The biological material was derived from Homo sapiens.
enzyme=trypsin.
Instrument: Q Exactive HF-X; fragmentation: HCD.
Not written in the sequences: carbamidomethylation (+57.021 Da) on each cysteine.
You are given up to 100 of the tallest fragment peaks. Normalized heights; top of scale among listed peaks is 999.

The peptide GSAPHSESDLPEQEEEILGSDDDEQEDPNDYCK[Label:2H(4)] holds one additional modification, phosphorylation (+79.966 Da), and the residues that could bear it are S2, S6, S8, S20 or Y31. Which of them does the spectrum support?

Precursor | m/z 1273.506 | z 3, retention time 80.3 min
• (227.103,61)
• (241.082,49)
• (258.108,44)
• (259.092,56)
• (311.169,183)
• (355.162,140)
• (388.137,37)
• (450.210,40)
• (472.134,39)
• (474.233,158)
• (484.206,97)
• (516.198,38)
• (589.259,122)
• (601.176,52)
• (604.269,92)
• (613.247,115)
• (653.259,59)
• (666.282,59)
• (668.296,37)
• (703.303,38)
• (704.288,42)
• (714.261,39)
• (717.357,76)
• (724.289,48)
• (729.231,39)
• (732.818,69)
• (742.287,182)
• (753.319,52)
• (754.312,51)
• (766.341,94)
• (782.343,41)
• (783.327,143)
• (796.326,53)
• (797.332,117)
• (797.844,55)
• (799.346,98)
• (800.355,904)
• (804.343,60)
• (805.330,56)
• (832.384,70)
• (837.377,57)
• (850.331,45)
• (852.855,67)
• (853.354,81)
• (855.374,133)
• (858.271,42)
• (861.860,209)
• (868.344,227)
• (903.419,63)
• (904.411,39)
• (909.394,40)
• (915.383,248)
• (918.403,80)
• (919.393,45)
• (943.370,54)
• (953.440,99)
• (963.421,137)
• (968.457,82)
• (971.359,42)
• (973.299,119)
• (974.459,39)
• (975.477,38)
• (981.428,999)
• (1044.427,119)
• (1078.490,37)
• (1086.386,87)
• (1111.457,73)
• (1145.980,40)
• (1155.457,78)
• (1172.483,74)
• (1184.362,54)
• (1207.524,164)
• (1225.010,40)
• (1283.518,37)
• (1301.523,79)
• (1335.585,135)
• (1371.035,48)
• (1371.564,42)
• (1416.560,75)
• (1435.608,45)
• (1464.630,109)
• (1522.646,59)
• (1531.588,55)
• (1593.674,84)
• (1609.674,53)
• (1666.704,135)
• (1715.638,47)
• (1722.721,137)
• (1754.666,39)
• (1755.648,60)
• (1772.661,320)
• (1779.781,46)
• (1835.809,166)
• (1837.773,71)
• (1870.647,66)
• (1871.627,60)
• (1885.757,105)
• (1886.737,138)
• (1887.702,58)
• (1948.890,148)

Localization to S20 is in line with y3 at 474.233, y6 at 800.355 and y7 at 915.383; localization to Y31 is not. Judged by b16^2 at 861.860, b9 at 868.344 and b10 at 981.428, the fit is to S20 and not to S8. Modification at S20 explains b16^2 at 861.860, b9 at 868.344 and b10 at 981.428; modification at S6 does not. S20 carries the modification: GSAPHSESDLPEQEEEILGS[Phospho]DDDEQEDPNDYCK[Label:2H(4)].

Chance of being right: 99%
What each peak is: 311.17 [y2]; 474.23 [y3]; 589.26 [y4]; 703.30 [y5]; 800.36 [y6]; 915.38 [y7]; 1044.43 [y8]; 1172.48 [y9]; 1301.52 [y10]; 1416.56 [y11]; 1531.59 [y12]; 1870.65 [y15]; 1371.04 [y22^2]; 450.21 [b5]; 666.28 [b7]; 753.32 [b8]; 868.34 [b9]; 981.43 [b10]; 1078.49 [b11]; 1207.52 [b12]; 604.27 [b12^2]; 1335.59 [b13]; 668.30 [b13^2]; 1464.63 [b14]; 732.82 [b14^2]; 1593.67 [b15]; 797.33 [b15^2]; 1722.72 [b16]; 861.86 [b16^2]; 1835.81 [b17]; 918.40 [b17^2]; 1948.89 [b18]; 1754.67 [b31^2]; 782.34 [y6-18]; 783.33 [y6-17]; 1155.46 [y9-17]; 1283.52 [y10-18]; 1715.64 [y14-98]; 1772.66 [y15-98]; 1885.76 [y16-98]; 943.37 [y16-98^2]; 850.33 [b9-18]; 963.42 [b10-18]; 852.86 [b16-18^2]; 853.35 [b16-17^2]; 909.39 [b17-18^2]; 953.44 [a10]; 227.10 [int. PE]; 241.08 [int. EE-18]; 258.11 [int. EQ]; 259.09 [int. EE]; 355.16 [int. PEQ]; 388.14 [int. EEE]; 484.21 [int. PEQE]; 516.20 [int. EQEE]; 613.25 [int. PEQEE]; 653.26 [int. PHSESD]; 742.29 [int. PEQEEE]